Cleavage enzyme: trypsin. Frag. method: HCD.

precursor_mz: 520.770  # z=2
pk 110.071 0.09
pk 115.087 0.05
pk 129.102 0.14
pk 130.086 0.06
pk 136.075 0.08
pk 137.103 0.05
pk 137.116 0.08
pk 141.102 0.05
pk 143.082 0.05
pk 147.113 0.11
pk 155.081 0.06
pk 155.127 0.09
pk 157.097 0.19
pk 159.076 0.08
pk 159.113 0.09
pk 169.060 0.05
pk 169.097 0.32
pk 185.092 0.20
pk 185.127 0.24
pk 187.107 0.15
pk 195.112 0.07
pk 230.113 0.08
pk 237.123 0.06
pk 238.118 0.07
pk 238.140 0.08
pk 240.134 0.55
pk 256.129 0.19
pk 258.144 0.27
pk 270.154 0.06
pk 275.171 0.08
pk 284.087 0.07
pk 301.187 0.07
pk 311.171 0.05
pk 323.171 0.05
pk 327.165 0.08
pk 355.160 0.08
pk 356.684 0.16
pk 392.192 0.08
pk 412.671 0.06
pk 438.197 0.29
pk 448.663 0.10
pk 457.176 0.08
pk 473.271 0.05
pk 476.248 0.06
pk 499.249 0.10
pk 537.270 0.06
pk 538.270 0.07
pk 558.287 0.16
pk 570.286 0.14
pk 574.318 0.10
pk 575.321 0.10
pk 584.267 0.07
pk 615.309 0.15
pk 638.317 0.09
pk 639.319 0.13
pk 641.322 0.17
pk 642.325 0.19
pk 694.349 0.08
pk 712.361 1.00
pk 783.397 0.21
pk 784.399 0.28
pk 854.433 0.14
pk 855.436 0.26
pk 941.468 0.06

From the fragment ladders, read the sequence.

The precursor m/z of 520.770 at charge 2+ translates to a neutral mass of 1039.525 Da.

y series, read from the C-terminus, beginning at water plus a proton (19.018):
y1 147.113: +128.095 = K
y2 275.171: +128.058 = Q
y? 558.287: +283.116 = a gap that may be P + W (this step gives no order)
y? 615.309: +57.022 = G
y? 712.361: +97.052 = P
y? 783.397: +71.036 = A
y? 854.433: +71.036 = A
y? 941.468: +87.035 = S
What is left from the last y ion to MH+: 99.06 = V

b series, reading in from the N-terminus, initial value a proton (1.007):
b2 187.107: +186.100 = a gap that may be S + V (this step gives no order)
b3 258.144: +71.037 = A

That gives VSAAPG[gap 283.116]QK; these steps do not settle the rest.

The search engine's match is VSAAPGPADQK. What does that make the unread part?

283.116 Da is PAD, whose residues add up to 283.117.
The whole peptide comes to 1039.530 Da, against 1039.525 measured.

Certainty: 0.99
Peak annotations: 115.087 -> internal-AA-CO, 129.102 -> y1-H2O+, 130.086 -> y1-NH3+, 143.082 -> internal-AA, 147.113 -> y1+, 155.081 -> internal-PG, 159.076 -> internal-SA, 159.113 -> a2+, 169.097 -> b2-H2O+, 187.107 -> b2+, 230.113 -> internal-SAA, 240.134 -> b3-H2O+, 258.144 -> b3+, 275.171 -> y2+, 311.171 -> b4-H2O+, 323.171 -> internal-APGP, 327.165 -> internal-SAAP, 356.684 -> y7++, 438.197 -> internal-PGPAD, 558.287 -> y5+, 615.309 -> y6+, 694.349 -> y7-H2O+, 712.361 -> y7+, 783.397 -> y8+, 854.433 -> y9+, 941.468 -> y10+